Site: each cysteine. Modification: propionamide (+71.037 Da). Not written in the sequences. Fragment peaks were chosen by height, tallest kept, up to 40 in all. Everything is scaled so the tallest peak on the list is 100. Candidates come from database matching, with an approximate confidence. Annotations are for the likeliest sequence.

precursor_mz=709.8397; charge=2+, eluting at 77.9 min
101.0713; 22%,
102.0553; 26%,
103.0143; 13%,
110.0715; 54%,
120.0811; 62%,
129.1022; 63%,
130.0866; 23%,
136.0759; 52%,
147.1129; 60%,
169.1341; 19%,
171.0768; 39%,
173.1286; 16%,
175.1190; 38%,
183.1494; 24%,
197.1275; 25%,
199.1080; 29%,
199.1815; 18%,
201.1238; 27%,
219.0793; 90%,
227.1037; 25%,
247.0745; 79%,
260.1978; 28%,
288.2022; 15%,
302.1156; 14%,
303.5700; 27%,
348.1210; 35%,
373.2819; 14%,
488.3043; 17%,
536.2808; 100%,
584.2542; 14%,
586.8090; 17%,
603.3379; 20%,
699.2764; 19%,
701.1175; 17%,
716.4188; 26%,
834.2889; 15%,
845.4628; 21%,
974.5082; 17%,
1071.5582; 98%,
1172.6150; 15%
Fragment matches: 147.11 -> y1 +K, 260.20 -> y2 +L, 373.28 -> y3 +I, 488.30 -> y4 +D, 603.34 -> y5 +D, 716.42 -> y6 +L, 845.46 -> y7 +Q(deam), 974.51 -> y8 +E, 1071.56 -> y9 +P, 536.28 -> y9^2, 1172.62 -> y10 +T, 586.81 -> y10^2, 247.07 -> b2 +DM, 348.12 -> b3 +T, 129.10 -> y1-H2O, 130.09 -> y1-NH3, 219.08 -> a2, 199.11 -> internal-TP, 227.10 -> internal-PE, 584.25 -> internal-PEQ(deam)LD, 102.06 -> imm E
What it could be:
1) DMTPEQ(deam)LDDILK - 0.99
Molecular formula: C60H99N13O24S | Calculated mass: 1417.6647 Da | Precursor mass error: +0.1 ppm | Share of listed intensity explained: 61% | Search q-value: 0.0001 | Source protein: Sodium/potassium-transporting ATPase subunit alpha-1 (ATP1A1, Q08DA1) | Species: Bos taurus | Neutral mass: 1417.665 Da

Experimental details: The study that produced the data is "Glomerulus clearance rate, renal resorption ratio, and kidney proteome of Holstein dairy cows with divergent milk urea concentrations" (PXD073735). Sample organism: Bos taurus. Recorded for this sample: strain: German Holstein; material: kidney cortex and medulla; medium: total mixed ration, 15% crude protein. The enzyme used for digestion was trypsin. Mass spectrometer: Q Exactive HF.